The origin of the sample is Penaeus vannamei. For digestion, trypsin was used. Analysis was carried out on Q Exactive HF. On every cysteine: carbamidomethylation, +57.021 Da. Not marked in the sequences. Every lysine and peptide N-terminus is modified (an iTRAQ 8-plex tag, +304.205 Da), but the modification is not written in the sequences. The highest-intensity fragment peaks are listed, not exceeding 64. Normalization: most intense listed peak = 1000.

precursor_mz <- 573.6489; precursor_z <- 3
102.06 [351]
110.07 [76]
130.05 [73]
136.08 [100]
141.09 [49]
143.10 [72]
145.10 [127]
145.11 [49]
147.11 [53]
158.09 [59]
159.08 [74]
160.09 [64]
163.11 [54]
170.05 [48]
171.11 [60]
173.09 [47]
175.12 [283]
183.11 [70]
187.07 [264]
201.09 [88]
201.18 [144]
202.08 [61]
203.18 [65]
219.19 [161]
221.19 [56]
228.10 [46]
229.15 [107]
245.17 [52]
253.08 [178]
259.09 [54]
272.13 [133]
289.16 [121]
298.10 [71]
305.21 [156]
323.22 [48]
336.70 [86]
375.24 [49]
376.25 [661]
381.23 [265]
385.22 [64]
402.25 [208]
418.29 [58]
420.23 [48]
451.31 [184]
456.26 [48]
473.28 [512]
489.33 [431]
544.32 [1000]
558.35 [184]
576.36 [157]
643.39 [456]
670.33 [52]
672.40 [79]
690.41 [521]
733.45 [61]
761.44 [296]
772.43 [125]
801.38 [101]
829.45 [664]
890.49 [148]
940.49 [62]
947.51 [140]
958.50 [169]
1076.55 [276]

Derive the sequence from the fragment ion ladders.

The precursor m/z of 573.6489 at charge 3+ translates to a neutral mass of 1717.925 Da.

Reading from the C-terminal end, the y series starts at water plus a proton (19.018):
y1 175.12: +156.10 = R
y2 289.16: +114.04 = N
y3 402.25: +113.09 = L/I
y4 473.28: +71.03 = A
y5 544.32: +71.04 = A
y6 643.39: +99.07 = V
y7 772.43: +129.04 = E
y8 829.45: +57.02 = G
y9 958.50: +129.05 = E
Whole peptide (MH+) minus the last y ion: 760.43 = a gap, not read here

b ladder, read from the N-terminal end, beginning with a proton (1.007):
b1 376.25: +375.24 = A with the terminal +304.21
b2 489.33: +113.08 = L/I
b3 576.36: +87.03 = S
b4 690.41: +114.05 = N
b5 761.44: +71.03 = A
b6 890.49: +129.05 = E
b7 947.51: +57.02 = G
b8 1076.55: +129.04 = E

The peptide ALSNAEGEVAALNR is the match, with a theoretical mass of 1717.927 Da. The masses do not tell L from I, so that choice is not read from the ladders.

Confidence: confident
Fragment annotation: E immonium at 102.06 | y1-NH3 at 158.09 | EG-CO internal at 159.08 | VA internal at 171.11 | AE-CO internal at 173.09 | y1 at 175.12 | EG internal at 187.07 | AE internal at 201.09 | SN internal at 202.08 | y2-NH3 at 272.13 | y2 at 289.16 | b1 at 376.25 | y3-NH3 at 385.22 | y3 at 402.25 | y4-NH3 at 456.26 | y4 at 473.28 | b2 at 489.33 | y5 at 544.32 | b3-H2O at 558.35 | b3 at 576.36 | y6 at 643.39 | b4-H2O at 672.40 | b4 at 690.41 | a5 at 733.45 | b5 at 761.44 | y7 at 772.43 | y8 at 829.45 | b6 at 890.49 | y9-H2O at 940.49 | b7 at 947.51 | y9 at 958.50 | b8 at 1076.55